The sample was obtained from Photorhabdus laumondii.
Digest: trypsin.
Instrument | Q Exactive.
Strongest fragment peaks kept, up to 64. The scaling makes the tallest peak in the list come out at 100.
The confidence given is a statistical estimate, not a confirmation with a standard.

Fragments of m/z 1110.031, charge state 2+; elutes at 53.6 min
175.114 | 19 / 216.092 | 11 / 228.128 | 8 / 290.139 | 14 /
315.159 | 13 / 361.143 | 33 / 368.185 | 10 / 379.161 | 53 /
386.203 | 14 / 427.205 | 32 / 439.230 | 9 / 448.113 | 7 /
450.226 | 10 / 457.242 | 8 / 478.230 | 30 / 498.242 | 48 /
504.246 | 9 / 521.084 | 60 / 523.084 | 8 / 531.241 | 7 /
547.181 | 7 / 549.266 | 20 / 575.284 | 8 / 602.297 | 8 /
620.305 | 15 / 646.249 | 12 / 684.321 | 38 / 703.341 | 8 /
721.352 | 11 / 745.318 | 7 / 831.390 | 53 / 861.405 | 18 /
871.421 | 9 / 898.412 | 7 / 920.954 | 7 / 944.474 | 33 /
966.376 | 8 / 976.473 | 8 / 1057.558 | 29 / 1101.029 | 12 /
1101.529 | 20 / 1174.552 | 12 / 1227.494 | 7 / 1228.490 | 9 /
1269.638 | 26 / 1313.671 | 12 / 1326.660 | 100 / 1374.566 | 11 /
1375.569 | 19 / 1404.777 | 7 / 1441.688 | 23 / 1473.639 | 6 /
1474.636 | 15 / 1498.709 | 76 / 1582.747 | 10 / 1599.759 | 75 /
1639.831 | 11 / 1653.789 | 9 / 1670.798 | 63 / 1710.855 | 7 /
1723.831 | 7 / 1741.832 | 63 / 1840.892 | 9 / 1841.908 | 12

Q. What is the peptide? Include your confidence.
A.
1. YSQVAATGDGPDIIFWAHDR 99%

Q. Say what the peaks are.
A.
- y11, 1326.660
- y13, 1498.709
- y14, 1599.759
- y15, 1670.798
- y16, 1741.832
- b3, 379.161
- y6, 831.390
- y4, 498.242
- y5, 684.321
- y7, 944.474
- y3, 427.205
- b4, 478.230
- y8, 1057.558
- y10, 1269.638
- y12, 1441.688
- b5, 549.266
- prec-H2O++ iso1, 1101.529
- b6, 620.305
- int(SQVA), 386.203
- prec-H2O++, 1101.029
- y17 iso1, 1841.908
- b7, 721.352
- y16++, 871.421
- y17, 1840.892
- b7-H2O, 703.341
- y18-NH3++, 976.473
- b6-H2O, 602.297
- y17++, 920.954
- y16-H2O, 1723.831

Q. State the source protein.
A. Maltodextrin-binding protein (malE, A0A6L9JMS6), residues 76 to 95.

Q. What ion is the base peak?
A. At m/z 1326.660 the ion is y11, which denotes the last 11 residues (GPDIIFWAHDR), charge 1+.

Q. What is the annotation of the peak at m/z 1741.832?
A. Identity of m/z 1741.832: y16 - the last 16 residues (AATGDGPDIIFWAHDR), charge 1+.

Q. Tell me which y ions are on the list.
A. y3, y4, y5, y6, y7, y8, y10, y11, y12, y13, y14, y15, y16 and y17.